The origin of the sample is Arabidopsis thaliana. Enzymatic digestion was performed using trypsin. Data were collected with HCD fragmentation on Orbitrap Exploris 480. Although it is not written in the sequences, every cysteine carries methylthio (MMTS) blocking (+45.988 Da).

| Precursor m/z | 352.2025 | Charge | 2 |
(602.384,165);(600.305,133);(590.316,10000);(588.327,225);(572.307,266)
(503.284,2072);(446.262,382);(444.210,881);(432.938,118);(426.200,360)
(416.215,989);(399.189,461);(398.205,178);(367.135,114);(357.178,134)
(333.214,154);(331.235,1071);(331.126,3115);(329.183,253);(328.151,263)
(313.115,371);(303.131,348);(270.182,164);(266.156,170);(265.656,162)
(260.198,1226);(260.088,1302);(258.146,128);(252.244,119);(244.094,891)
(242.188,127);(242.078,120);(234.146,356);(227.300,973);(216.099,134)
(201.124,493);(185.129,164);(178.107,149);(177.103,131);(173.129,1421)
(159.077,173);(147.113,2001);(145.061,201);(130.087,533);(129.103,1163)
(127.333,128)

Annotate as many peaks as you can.
y1 = 147.113; y2 = 260.198; y3 = 331.235; y4 = 446.262; y5 = 503.284; y6 = 590.316; b2 = 201.124; b3 = 258.146; b5 = 444.210; y1-H2O = 129.103; y1-NH3 = 130.087; y2-H2O = 242.188; y6-H2O = 572.307; b5-H2O = 426.200; a2 = 173.129; a5 = 416.215; int SG = 145.061; int AL = 185.129; int SGD-H2O = 242.078; int GDA = 244.094; int SGD = 260.088; int SGDA = 331.126; int GDAL = 357.178

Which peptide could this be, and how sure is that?
- ISGDALK | high, 99%

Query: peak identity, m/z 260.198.
The peak at m/z 260.198 is y2: the last 2 residues (LK), charge 1+.

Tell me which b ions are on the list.
b2, b3 and b5.

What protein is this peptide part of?
Bifunctional enolase 2/transcriptional activator (ENO2, P25696), residues 278 to 284; it is shared, with other genes numbering 3.

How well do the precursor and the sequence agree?
Calculated m/z 352.2029 implies an error of -1.1 ppm.